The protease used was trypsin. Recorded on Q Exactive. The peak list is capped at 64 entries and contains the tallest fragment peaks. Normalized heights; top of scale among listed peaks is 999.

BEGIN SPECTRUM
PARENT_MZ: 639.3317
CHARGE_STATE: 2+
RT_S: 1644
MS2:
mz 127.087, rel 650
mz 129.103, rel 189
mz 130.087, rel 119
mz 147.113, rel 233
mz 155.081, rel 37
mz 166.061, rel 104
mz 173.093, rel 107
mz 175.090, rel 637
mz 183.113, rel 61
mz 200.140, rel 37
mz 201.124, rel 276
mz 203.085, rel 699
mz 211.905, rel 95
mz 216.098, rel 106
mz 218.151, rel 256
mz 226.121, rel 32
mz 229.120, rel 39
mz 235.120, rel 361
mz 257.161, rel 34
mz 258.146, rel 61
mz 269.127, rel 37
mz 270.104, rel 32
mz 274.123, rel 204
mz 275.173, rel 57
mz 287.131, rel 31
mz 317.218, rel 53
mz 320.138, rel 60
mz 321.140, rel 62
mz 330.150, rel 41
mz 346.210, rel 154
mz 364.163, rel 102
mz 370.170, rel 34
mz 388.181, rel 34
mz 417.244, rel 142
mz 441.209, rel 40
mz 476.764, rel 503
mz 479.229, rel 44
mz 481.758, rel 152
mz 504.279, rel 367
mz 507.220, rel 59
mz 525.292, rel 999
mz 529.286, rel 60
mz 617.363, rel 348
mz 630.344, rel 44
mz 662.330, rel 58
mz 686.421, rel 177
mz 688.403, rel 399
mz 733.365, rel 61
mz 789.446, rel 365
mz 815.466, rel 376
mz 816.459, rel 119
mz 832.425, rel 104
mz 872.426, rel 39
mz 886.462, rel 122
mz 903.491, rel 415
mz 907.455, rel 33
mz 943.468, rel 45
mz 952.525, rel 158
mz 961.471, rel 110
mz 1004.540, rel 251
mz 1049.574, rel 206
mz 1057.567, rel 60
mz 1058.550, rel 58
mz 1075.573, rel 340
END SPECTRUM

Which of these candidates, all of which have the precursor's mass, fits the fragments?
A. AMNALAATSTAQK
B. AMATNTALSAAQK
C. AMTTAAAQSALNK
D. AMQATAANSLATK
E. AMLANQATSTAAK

Choose B, AMATNTALSAAQK.

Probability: 99%
Peak annotations: 129.103: y1-H2O; 130.087: y1-NH3; 147.113: y1; 155.081: internal AT-H2O; 173.093: internal AT; 175.090: a2; 183.113: internal LS-H2O; 201.124: internal LS; 203.085: b2; 216.098: internal TN; 257.161: y2-H2O; 258.146: y2-NH3; 274.123: b3; 275.173: y2; 346.210: y3; 388.181: internal ATNT; 417.244: y4; 504.279: y5; 529.286: y11-H2O^2+; 617.363: y6; 688.403: y7; 789.446: y8; 886.462: y9-NH3; 903.491: y9; 1004.540: y10; 1057.567: y11-H2O; 1058.550: y11-NH3; 1075.573: y11
Likely co-fragmented peptide: EVPHEANLAVAK, 2+, precursor 639.35. Ions: 218.151: y2; 229.120: b2; 317.218: y3; 686.421: y7; 815.466: y8; 952.525: y9; 961.471: b9; 1049.574: y10